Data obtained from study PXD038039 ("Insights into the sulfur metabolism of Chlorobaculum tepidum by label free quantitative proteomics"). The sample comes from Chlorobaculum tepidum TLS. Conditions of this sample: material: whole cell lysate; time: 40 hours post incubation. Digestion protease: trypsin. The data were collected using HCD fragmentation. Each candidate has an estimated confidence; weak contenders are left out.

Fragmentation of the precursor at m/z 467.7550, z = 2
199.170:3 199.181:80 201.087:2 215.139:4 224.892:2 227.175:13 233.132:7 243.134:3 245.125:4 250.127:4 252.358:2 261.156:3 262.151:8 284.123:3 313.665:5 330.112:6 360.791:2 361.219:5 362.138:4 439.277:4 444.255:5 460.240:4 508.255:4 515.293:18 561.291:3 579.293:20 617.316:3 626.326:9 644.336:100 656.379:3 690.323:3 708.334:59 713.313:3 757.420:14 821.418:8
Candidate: LIEAM(ox)VSR
Match probability: 99%
Competing matches: n/a
Precursor error: +0.1 ppm
Intensity explained: 83%
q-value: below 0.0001
Protein match: 4-hydroxybutyrate coenzyme A transferase (cat2, Q8KGD9)
Position in protein: 33-40
Order not fixed by the main ion series: S7-R8
What each peak is: 644.34 y6-CH4SO | 199.18 a2 | 708.33 y6 | 579.29 y5 | 515.29 y5-CH4SO | 757.42 y7-CH4SO | 227.18 b2 | 821.42 y7 | 262.15 y2 | 444.26 y4-CH4SO | 361.22 y3 | 508.26 y4 | 215.14 int IE-CO | 245.13 y2-NH3 | 690.32 y6-H2O | 243.13 int IE | 201.09 int EA